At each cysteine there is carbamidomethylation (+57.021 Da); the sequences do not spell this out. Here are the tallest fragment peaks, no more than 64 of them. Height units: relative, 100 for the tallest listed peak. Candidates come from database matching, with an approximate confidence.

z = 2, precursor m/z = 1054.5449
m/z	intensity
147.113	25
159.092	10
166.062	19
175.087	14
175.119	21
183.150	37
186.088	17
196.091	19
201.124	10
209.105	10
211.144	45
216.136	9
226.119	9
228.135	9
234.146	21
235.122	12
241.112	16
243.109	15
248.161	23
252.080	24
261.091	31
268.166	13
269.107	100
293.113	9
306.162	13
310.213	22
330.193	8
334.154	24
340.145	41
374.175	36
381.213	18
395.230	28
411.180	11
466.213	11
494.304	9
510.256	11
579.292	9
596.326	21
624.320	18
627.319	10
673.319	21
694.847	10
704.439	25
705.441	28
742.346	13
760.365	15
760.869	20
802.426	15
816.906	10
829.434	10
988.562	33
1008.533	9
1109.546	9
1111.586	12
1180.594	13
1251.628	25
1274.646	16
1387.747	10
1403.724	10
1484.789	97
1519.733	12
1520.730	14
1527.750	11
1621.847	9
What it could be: {"MELLHPLGNDSPIAGFLQR": 0.90}
Elemental formula: C94H150N26O27S; Theoretical neutral mass: 2107.0884 Da; Intensity explained: 26%; Backbone bonds with an ion: 8 of 18; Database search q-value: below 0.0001; Organism: Felis catus; Measured neutral mass: 2107.075 Da; Order not fixed by the main ion series: M1-E2, G8-D10, S11-Q18
Fragment matches:
m/z 175.12: y1
m/z 261.09: b2
m/z 268.17: internal PLG
m/z 374.18: b3
m/z 596.33: a5
m/z 624.32: b5
m/z 802.43: y15-H2O^2
m/z 988.56: y9
m/z 1274.65: y12
m/z 1387.75: y13
m/z 1484.79: y14
m/z 1621.85: y15
Looks chimeric with: MHAAYVRPGGVHQDLPLGLMDDIYEFSK, charge 3, m/z 1053.85; its peaks: y1 147.11, y2 234.15, b2 269.11, b3 340.15, y3 381.21, b4 411.18, y4 510.26, y5 673.32, b14 1519.73, y13 1527.75

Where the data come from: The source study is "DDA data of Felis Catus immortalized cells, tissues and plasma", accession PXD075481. Sample origin: Felis catus. Tissue homogenized in 8 M urea, reduced (TCEP), alkylated (iodoacetamide), trypsin digested, C18 cleaned; nanoLC DDA on Q Exactive HF, mostly 4 h gradients, three replicate runs per tissue. Conditions of this sample: material: brain tissue; health: healthy. The peptides result from digestion with trypsin. Setup: Q Exactive HF, HCD.